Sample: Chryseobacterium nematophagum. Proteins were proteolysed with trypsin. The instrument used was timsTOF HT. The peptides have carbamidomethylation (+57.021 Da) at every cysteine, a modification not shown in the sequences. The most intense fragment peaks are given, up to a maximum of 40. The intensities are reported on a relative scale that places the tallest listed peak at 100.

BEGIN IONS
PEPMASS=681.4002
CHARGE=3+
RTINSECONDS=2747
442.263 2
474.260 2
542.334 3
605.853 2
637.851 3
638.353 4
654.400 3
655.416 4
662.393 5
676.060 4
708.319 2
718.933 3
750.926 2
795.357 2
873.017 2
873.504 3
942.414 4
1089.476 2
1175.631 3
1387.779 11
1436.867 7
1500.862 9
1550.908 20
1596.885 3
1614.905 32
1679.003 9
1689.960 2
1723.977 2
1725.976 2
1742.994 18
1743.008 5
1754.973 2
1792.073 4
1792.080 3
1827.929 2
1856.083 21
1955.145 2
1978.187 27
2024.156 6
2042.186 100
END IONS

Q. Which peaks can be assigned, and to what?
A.
442.26 → y8-CH4SO++
474.26 → y8++
542.33 → b5+
605.85 → y11-CH4SO++
637.85 → y11++
638.35 → y11++ M+1
654.40 → y5-H2O+
655.42 → b6+
718.93 → y13-CH4SO++
750.93 → y13++
1175.63 → y10+
1387.78 → y12+
1436.87 → y13-CH4SO+
1500.86 → y13+
1550.91 → y14-CH4SO+
1596.89 → y14-H2O+
1614.91 → y14+
1679.00 → y15-CH4SO+
1725.98 → y15-NH3+
1742.99 → y15+
1754.97 → b16+
1792.08 → y16-CH4SO+
1856.08 → y16+
1955.15 → y17+
2042.19 → p+

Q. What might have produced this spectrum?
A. SVIKNIIVLDM[+15.9949]AGREVLR (confidence 99%)